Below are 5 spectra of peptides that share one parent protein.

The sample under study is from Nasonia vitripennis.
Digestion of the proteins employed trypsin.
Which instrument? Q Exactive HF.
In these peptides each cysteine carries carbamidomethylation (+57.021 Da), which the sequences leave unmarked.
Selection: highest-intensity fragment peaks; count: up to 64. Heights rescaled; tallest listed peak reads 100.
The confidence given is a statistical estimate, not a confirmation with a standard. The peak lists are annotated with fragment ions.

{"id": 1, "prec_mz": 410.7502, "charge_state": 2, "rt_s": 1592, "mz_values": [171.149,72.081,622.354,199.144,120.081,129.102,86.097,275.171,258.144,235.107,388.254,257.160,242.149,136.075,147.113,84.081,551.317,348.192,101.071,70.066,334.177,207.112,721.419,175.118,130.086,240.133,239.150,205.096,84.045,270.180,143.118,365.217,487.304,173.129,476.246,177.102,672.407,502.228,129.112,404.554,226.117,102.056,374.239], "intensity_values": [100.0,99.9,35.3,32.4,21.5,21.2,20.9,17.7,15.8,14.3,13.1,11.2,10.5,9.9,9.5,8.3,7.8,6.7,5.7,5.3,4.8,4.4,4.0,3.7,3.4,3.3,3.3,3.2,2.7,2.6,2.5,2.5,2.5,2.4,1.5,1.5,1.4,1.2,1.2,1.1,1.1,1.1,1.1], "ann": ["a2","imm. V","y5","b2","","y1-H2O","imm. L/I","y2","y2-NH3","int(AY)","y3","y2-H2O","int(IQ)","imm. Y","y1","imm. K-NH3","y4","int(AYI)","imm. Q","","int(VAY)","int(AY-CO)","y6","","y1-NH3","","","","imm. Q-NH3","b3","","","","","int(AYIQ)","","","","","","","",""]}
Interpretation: VVAYIQK [0.99]

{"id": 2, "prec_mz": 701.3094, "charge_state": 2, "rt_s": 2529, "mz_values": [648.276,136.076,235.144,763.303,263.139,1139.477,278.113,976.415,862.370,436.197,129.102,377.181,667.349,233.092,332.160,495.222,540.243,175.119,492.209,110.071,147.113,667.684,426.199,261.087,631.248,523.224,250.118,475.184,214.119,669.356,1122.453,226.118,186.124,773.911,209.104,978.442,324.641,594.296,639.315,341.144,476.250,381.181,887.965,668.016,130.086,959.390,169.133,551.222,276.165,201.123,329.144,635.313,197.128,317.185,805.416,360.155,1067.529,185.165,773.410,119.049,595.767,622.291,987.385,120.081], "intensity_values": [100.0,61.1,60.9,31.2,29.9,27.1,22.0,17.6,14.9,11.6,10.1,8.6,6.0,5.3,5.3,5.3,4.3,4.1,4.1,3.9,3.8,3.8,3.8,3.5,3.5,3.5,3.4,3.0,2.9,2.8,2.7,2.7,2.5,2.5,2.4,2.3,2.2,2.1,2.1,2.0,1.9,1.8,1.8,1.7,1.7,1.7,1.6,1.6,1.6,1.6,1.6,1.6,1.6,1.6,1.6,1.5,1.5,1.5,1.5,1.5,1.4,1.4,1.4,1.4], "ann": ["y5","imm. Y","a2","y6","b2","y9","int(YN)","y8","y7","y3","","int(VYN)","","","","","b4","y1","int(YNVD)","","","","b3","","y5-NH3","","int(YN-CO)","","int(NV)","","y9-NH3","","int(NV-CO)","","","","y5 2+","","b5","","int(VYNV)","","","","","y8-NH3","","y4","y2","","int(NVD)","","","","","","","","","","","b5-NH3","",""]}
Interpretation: YVYNVDPDCTR [0.99]

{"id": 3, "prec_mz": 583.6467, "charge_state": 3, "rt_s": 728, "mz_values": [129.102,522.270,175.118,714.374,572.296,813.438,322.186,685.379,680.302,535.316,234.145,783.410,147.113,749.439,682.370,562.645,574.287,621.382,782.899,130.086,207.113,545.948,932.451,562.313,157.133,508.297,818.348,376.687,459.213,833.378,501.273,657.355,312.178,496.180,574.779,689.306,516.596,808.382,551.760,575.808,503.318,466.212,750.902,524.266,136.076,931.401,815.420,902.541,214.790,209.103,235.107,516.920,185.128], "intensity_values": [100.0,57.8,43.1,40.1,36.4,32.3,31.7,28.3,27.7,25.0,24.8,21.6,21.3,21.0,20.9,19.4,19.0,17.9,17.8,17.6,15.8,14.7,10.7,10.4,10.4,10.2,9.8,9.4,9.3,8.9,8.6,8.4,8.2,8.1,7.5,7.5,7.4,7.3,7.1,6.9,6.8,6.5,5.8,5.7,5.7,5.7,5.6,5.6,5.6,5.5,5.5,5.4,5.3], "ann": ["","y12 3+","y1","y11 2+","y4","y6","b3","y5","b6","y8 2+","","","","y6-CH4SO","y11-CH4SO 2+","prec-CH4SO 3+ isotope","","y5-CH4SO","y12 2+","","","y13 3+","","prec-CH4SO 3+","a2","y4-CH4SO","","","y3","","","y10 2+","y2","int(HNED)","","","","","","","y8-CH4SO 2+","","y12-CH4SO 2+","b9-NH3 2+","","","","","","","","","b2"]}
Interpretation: LAHNEDKKQLLM(+15.99)HR [0.99]

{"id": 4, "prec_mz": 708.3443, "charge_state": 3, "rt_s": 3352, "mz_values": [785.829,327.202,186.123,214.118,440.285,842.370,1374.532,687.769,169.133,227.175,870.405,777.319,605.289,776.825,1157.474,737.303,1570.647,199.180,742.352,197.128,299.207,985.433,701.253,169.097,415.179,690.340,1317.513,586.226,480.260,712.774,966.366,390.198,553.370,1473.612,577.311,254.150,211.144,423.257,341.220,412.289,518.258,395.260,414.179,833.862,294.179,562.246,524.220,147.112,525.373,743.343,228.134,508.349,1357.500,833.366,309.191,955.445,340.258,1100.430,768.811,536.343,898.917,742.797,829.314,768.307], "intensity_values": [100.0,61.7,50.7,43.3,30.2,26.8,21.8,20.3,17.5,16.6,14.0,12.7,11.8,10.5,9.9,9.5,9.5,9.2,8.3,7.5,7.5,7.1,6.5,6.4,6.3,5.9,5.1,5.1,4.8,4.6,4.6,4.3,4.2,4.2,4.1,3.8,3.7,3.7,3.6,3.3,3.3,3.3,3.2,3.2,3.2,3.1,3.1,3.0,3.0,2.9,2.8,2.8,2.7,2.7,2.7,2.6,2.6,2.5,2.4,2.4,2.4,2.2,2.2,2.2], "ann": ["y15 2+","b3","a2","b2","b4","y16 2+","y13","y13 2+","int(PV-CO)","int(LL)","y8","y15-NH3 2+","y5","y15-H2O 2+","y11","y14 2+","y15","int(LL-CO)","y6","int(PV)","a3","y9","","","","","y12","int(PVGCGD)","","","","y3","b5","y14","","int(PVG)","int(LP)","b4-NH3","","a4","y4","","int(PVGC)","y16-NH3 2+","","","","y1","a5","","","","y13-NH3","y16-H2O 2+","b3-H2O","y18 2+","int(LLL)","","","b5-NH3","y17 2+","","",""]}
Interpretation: NVLLLPVGCGDDGAHSQNEK [0.99]

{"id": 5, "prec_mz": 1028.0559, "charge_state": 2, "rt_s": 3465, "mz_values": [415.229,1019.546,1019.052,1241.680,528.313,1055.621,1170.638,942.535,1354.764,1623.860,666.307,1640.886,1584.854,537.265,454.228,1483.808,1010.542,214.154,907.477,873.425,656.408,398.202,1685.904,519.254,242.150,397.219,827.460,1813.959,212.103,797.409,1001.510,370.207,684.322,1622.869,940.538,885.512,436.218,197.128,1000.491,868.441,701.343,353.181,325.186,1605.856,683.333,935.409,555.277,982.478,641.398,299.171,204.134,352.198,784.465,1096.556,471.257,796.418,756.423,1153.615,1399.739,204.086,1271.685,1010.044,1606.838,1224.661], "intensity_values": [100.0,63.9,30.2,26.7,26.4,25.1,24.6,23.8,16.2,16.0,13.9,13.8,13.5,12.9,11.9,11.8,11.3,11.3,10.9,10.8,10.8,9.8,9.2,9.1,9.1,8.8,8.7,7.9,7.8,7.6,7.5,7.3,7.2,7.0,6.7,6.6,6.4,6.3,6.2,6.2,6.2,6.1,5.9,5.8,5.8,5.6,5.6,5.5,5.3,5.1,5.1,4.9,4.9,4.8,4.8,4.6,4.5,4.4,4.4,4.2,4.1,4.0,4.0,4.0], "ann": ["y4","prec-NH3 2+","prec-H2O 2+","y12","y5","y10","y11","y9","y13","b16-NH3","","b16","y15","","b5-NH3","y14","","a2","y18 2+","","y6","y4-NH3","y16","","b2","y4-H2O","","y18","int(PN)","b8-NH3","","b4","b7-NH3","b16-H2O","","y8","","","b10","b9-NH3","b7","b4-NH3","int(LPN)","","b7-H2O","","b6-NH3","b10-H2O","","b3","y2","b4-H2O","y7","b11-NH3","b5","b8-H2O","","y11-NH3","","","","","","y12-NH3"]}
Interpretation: QLGATTELADLGTQKLPNGK [0.99]

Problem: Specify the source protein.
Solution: Peptidase M20 dimerisation domain-containing protein (A0A7M7HCK2).

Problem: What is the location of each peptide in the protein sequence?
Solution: QLGATTELADLGTQKLPNGK (57-76), LAHNEDKKQLLMHR (299-312), VVAYIQK (361-367), YVYNVDPDCTR (407-417), NVLLLPVGCGDDGAHSQNEK (435-454).

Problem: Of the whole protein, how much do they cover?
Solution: The sequence coverage is 72 of 477 residues, equal to 15%.